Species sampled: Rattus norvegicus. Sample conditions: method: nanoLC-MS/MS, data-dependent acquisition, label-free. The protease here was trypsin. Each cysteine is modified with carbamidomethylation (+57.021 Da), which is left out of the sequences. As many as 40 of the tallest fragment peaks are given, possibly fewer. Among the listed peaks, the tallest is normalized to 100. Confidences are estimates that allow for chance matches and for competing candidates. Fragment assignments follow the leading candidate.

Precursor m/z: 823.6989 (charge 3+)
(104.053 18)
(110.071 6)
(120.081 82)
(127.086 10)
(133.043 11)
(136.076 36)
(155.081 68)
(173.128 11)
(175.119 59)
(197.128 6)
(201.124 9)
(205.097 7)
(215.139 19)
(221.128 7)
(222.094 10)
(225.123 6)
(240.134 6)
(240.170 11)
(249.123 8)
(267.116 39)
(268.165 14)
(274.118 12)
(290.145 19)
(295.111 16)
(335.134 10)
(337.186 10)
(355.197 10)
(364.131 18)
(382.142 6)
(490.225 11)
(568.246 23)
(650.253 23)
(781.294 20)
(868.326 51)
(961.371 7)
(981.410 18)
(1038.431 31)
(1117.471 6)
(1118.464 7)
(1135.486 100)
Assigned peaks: imm M (104.053), imm F (120.081), int PG-CO (127.086), imm C(cam) (133.043), imm Y (136.076), int PG (155.081), int SI-CO (173.128), y1 (175.119), int SI (201.124), int FG (205.097), int TF-CO (221.128), int TF (249.123), a2 (267.116), int LPG (268.165), y2 (290.145), b2 (295.111), int NGY (335.134), int GSLP (355.197), b3-H2O (364.131), b3 (382.142), y4 (490.225), y10++ (568.246), y5 (650.253), y6 (781.294), y7 (868.326), y8 (981.410), y9 (1038.431), b10-NH3 (1117.471), y10-NH3 (1118.464), y10 (1135.486)
Peptide candidates: {"MYSINGYTFGSLPGLSMCAEDR": "99%"}
Monoisotopic mass: 2468.0811 Da
Error: -2.5 ppm
Cleavages seen: 11 of 21
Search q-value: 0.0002
From protein: Ceruloplasmin (Cp, P13635)
Taxon: Rattus norvegicus
Neutral mass: 2468.075 Da
Stretches of unproven order: M1-Y2, I4-L12, A19-E20